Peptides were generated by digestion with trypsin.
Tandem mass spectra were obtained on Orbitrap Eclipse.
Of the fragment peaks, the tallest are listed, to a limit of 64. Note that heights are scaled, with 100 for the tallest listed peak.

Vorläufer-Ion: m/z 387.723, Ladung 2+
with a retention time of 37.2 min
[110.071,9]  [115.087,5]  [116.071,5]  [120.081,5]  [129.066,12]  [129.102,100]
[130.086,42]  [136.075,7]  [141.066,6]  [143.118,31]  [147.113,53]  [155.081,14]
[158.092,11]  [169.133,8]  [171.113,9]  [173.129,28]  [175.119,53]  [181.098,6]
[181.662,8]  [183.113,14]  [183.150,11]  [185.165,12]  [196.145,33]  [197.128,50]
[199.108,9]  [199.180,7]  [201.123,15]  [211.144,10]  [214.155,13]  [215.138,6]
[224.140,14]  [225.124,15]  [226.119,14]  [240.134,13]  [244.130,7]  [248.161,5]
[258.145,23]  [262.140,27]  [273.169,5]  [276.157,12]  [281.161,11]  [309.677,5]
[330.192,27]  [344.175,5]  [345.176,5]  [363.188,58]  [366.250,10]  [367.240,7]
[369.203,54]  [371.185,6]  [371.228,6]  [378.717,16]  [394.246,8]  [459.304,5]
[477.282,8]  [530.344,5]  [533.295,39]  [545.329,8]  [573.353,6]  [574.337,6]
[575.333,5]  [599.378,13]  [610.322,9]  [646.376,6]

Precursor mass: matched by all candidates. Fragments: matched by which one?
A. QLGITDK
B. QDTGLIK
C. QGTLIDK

A = QLGITDK.

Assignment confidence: almost certain
Ions assigned:
129.102	y1-H2O
130.086	y1-NH3
147.113	y1
214.155	a2
224.140	b2-H2O
225.124	b2-NH3
244.130	y2-H2O
258.145	y5-H2O 2+
262.140	y2
281.161	b3-H2O
345.176	y3-H2O
363.188	y3
378.717	precursor-H2O 2+
394.246	b4-H2O
533.295	y5
610.322	b6-H2O
646.376	y6